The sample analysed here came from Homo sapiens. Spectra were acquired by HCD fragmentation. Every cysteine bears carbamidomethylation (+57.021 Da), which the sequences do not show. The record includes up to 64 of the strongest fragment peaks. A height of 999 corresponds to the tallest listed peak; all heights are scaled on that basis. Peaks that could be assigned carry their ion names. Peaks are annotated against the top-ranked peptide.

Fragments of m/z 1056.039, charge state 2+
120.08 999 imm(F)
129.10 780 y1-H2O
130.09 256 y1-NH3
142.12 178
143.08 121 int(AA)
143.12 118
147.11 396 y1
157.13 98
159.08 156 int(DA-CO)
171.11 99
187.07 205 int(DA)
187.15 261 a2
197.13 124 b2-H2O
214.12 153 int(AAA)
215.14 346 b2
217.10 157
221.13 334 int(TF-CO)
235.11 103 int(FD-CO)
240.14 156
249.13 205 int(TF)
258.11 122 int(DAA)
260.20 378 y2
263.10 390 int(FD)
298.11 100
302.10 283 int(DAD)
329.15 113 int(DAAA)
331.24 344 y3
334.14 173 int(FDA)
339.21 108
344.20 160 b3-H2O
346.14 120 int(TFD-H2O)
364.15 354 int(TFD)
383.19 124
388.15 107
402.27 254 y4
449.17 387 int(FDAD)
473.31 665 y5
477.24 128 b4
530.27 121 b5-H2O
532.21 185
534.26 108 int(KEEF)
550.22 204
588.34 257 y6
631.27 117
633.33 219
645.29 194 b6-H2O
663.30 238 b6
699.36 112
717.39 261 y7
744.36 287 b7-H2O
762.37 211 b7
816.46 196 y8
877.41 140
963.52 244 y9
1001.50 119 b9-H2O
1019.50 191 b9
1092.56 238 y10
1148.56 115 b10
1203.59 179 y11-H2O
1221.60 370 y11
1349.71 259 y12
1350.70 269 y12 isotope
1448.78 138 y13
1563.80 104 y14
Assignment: LTFDADVKEEFVEDAAALK, 99%
Elemental formula: C95H147N21O33
Monoisotopic mass: 2110.0470 Da
Explained intensity: 85%
Backbone bonds with an ion: 16 of 18
Taxon: Homo sapiens
Stretches of unproven order: L1-T2, F3-D4